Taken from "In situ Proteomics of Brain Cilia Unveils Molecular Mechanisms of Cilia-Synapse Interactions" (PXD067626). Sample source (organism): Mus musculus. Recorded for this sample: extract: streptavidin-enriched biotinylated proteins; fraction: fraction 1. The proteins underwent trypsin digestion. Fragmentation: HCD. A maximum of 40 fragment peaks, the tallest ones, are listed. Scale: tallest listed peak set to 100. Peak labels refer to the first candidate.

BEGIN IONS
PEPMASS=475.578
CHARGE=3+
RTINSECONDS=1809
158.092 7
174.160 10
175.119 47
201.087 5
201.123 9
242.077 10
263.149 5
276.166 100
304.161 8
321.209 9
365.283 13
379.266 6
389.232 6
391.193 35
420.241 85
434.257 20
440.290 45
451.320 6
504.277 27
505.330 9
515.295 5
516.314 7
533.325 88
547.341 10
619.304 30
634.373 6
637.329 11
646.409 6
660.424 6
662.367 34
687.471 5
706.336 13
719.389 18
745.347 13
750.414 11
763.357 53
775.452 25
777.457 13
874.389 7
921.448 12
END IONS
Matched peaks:
  175.119 y1
  276.166 y2
  391.193 y3
  504.277 y4
  619.304 y5
  706.336 y6
  763.357 y7
  420.241 b1
  533.325 b2
  662.367 b3
  719.389 b4
  921.448 b6
  158.092 y1-17
  745.347 y7-18
  874.389 y8-18
  505.330 a2
  634.373 a3
Peptide: [+304.2071]-DLEGSDIDTR - 0.99
PTMs: a TMTpro tag on the N-terminus; Elemental formula: C52[13C]7H98N14[15N]2O24; Share of listed intensity explained: 70%; Bonds covered: 9 of 9; Protein: Exportin-2 (Cse1l, Q9ERK4); Protein positions: 373-382; Species: Mus musculus; Residues the ladder does not order: none